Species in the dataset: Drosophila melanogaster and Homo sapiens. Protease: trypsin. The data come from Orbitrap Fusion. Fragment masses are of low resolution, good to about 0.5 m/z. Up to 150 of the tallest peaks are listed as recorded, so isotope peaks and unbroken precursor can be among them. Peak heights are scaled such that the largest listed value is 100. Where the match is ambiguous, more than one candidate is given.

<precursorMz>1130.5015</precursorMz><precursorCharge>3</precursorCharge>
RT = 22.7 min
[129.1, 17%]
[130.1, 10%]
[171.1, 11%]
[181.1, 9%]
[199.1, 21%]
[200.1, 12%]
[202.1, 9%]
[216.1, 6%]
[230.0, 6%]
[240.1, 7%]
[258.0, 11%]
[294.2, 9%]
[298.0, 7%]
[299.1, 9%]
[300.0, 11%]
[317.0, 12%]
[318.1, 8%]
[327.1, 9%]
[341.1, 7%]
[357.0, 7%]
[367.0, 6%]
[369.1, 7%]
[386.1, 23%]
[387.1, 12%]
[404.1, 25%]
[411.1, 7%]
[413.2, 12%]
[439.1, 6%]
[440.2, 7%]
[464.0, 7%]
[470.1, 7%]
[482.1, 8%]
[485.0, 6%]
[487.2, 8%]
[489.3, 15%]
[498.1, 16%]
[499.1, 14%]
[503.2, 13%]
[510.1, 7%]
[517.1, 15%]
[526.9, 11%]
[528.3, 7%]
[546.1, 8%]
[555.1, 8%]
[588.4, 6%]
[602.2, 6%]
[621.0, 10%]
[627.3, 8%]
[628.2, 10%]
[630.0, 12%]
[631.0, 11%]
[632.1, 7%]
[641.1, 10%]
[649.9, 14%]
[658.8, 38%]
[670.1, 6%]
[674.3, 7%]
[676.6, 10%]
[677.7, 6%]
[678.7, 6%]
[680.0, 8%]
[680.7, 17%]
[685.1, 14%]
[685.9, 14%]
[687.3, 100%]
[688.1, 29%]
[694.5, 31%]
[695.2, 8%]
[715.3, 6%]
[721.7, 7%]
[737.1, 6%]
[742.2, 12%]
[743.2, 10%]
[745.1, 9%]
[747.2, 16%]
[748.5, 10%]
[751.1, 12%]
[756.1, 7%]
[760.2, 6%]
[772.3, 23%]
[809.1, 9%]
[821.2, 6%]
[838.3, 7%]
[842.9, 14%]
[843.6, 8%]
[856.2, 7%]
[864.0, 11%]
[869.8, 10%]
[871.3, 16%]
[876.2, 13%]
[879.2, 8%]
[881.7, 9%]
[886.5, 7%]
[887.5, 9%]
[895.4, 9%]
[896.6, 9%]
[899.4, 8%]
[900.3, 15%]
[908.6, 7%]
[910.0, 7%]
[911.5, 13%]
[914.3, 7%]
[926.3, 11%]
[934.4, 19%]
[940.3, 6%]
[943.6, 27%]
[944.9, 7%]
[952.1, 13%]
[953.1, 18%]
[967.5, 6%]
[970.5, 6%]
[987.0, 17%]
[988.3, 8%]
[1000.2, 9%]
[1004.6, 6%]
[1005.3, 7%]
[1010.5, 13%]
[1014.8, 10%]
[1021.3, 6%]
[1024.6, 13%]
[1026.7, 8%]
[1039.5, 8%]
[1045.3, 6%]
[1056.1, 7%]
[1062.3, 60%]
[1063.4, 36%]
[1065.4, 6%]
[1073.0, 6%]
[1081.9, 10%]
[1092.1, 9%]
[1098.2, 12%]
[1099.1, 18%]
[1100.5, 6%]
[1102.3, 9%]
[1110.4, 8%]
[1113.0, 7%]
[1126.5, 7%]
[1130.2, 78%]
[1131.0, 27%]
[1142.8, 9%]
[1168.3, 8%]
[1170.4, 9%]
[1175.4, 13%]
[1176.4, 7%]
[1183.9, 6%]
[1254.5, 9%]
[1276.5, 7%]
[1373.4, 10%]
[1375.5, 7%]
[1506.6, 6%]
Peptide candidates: {"NSMRPADENEDGAISNDSLPTLGEEDEVEQK": "high"}
Modifications: none
Formula: C136H217N39O60S
Calculated monoisotopic mass: 3388.4849 Da
Matched intensity: 26%
Backbone bonds with an ion: 13 of 30
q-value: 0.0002
Observed mass: 3388.483 Da
Ions assigned:
404.1: y3
503.2: y4
747.2: y6
876.2: y7
1005.3: y8
1062.3: y9
1175.4: y10
1276.5: y11
687.3: y12 2+
489.3: b4
772.3: b7
658.8: b12 2+
694.5: b13 2+
258.0: y2-NH3
386.1: y3-H2O
988.3: y8-NH3
1099.1: b21-H2O 2+
1063.4: y9 13C
1176.4: y10 13C